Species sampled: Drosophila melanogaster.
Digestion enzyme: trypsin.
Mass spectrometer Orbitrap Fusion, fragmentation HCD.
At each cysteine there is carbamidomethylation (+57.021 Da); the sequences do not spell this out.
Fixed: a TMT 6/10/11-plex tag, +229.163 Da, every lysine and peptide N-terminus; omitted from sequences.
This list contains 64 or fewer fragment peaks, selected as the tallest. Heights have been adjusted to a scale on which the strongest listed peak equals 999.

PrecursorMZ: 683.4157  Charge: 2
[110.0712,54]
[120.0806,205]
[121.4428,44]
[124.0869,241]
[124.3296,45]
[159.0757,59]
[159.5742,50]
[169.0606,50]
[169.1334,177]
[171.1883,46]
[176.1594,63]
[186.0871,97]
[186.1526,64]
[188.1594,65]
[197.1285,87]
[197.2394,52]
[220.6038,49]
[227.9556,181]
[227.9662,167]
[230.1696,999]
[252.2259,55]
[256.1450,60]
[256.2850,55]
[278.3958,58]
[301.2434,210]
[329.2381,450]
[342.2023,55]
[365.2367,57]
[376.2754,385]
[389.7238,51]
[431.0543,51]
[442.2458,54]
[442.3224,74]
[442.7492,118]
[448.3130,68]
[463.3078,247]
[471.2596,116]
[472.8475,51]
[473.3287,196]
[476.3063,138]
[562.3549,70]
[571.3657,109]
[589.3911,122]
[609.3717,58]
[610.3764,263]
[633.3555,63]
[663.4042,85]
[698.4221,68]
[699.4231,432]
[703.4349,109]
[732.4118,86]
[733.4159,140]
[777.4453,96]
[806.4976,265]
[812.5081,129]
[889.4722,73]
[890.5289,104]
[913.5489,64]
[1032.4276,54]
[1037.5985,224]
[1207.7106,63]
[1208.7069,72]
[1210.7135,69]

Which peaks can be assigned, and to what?
mz,ion
376.2754,y1 +K
562.3549,y2 +W
663.4042,y3 +T
777.4453,y4 +N
890.5289,y5 +L
1037.5985,y6 +F
329.2381,b1 +V
476.3063,b2 +F
589.3911,b3 +L
703.4349,b4 +N
301.2434,a1
448.3130,a2
120.0806,immonium F
230.1696,tag ion

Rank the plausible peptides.
VFLNTWK, 99%

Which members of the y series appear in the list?
y1, y2, y3, y4, y5 and y6.

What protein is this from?
AP complex subunit beta (AP-1-2beta, Q24253), residues 819 to 825.